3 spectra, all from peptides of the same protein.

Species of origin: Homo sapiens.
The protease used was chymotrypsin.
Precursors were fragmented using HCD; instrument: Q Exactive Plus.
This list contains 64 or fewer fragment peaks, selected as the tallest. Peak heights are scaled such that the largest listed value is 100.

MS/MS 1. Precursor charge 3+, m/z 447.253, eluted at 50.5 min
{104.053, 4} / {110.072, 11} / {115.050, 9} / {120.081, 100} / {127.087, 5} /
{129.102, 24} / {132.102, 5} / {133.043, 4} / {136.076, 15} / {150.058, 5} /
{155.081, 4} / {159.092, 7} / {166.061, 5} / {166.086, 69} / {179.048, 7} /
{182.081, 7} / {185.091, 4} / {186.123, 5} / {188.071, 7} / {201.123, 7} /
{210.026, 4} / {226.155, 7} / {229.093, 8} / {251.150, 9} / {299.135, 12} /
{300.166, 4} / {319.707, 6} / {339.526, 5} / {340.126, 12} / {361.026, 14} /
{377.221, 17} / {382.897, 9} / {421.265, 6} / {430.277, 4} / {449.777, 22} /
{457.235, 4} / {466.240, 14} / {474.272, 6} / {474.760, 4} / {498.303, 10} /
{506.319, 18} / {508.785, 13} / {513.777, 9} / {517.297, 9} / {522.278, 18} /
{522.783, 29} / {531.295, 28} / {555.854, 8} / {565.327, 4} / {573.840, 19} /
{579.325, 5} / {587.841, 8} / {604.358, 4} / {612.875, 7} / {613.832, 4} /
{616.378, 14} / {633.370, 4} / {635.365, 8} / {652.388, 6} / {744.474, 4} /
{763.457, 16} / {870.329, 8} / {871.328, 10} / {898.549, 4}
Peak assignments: {"166.086": "y(1)", "613.832": "y(10) 2+", "251.150": "b(2)", "522.278": "b(4)", "635.365": "b(5)", "763.457": "b(6)", "474.272": "b(8) 2+", "531.295": "b(9) 2+", "587.841": "b(10) 2+", "522.783": "b(9)-NH3 2+", "579.325": "b(10)-NH3 2+", "185.091": "internal PS", "226.155": "internal KP", "299.135": "internal PSN", "110.072": "imm H", "120.081": "imm F"}
Top candidate: IHRDLKPSNIF (0.99)

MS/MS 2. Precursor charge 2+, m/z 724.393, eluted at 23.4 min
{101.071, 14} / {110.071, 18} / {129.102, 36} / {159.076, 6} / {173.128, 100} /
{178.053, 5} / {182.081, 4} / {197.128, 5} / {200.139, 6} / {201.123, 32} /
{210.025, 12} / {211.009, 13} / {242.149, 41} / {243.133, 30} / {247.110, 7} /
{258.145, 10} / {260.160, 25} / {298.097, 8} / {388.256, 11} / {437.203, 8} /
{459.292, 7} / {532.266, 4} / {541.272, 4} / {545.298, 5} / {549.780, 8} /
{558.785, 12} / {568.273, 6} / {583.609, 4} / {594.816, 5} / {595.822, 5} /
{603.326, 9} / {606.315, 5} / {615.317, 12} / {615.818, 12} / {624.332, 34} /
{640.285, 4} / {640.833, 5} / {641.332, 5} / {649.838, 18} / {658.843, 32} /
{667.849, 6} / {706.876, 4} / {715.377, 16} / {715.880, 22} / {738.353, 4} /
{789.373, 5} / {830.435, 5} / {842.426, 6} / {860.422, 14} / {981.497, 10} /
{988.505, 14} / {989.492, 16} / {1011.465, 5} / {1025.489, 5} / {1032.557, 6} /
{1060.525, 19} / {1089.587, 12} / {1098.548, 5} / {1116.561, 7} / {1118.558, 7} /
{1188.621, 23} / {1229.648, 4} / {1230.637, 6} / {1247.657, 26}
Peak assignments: {"260.160": "y(2)", "388.256": "y(3)", "459.292": "y(4)", "1089.587": "y(10)", "545.298": "y(10) 2+", "595.822": "y(11) 2+", "1247.657": "y(12)", "624.332": "y(12) 2+", "201.123": "b(2)", "258.145": "b(3)", "989.492": "b(10)", "1060.525": "b(11)", "1188.621": "b(12)", "594.816": "b(12) 2+", "658.843": "b(13) 2+", "242.149": "y(2)-H2O", "243.133": "y(2)-NH3", "1229.648": "y(12)-H2O", "1230.637": "y(12)-NH3", "615.818": "y(12)-NH3 2+", "649.838": "b(13)-H2O 2+", "173.128": "a(2)", "715.880": "precursor-NH3 2+", "159.076": "internal GT", "200.139": "internal AK", "101.071": "imm Q"}
Top candidate: SIGTGSTKQEAKQL (0.99)

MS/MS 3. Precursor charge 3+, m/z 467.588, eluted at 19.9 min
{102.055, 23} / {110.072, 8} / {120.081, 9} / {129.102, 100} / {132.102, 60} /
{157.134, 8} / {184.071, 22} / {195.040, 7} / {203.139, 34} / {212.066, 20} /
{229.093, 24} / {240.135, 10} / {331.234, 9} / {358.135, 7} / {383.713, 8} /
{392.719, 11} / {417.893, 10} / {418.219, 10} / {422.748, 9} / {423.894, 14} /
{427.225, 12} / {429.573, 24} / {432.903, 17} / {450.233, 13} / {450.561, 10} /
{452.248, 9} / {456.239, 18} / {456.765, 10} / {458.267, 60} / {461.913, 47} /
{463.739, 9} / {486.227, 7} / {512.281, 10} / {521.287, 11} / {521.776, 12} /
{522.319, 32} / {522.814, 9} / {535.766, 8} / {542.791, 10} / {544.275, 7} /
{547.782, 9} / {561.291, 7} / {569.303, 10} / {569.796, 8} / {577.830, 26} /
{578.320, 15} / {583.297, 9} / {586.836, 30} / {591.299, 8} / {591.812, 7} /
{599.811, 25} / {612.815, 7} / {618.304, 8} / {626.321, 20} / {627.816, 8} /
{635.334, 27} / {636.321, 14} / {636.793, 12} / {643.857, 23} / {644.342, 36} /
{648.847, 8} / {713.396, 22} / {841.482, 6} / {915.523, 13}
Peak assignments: {"132.102": "y(1)", "203.139": "y(2)", "331.234": "y(3)", "422.748": "y(7) 2+", "915.523": "y(8)", "458.267": "y(8) 2+", "522.319": "y(9) 2+", "586.836": "y(10) 2+", "643.857": "y(11) 2+", "429.573": "y(11) 3+", "229.093": "b(2)", "358.135": "b(3)", "486.227": "b(4)", "535.766": "b(9) 2+", "599.811": "b(10) 2+", "635.334": "b(11) 2+", "577.830": "y(10)-H2O 2+", "578.320": "y(10)-NH3 2+", "212.066": "b(2)-NH3", "591.299": "b(10)-NH3 2+", "626.321": "b(11)-H2O 2+", "461.913": "precursor-NH3 3+", "102.055": "imm E"}
Top candidate: NNEKAEREVKAL (0.99)

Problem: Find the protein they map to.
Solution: Interferon-induced, double-stranded RNA-activated protein kinase (EIF2AK2, P19525).

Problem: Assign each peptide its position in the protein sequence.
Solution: SIGTGSTKQEAKQL (143-156), NNEKAEREVKAL (301-312), IHRDLKPSNIF (411-421).

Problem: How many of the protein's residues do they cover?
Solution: 37 of its 551 residues (7%).